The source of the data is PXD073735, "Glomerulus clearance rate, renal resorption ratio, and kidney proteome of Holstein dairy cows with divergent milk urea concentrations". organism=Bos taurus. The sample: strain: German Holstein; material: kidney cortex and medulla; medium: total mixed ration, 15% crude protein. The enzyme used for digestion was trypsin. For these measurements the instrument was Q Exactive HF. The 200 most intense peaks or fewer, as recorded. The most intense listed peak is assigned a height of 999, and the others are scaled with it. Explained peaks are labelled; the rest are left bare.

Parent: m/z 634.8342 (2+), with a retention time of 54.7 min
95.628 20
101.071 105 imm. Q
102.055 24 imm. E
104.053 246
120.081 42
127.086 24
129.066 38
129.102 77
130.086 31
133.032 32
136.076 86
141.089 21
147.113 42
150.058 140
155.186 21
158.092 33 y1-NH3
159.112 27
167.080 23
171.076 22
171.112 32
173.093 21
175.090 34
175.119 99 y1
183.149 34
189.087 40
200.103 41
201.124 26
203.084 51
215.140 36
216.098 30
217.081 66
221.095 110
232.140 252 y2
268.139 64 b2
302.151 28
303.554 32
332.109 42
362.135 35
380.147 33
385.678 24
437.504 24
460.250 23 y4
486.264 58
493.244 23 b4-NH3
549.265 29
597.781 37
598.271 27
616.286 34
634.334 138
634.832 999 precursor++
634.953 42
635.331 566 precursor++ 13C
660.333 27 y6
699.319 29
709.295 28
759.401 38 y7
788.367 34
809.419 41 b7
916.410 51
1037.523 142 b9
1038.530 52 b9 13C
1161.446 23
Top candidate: [Gln->pyro-Glu]-QRIEVAELDGR
Assignment confidence: high
Other contenders: none in contention
Modified residues: cyclisation to pyroglutamate on the N-terminus
Chemical formula: C53H89N17O19
Measured neutral mass: 1267.654 Da
Order not shown by the fragments: Q1-R2, I3-E4, A6-E7, L8-D9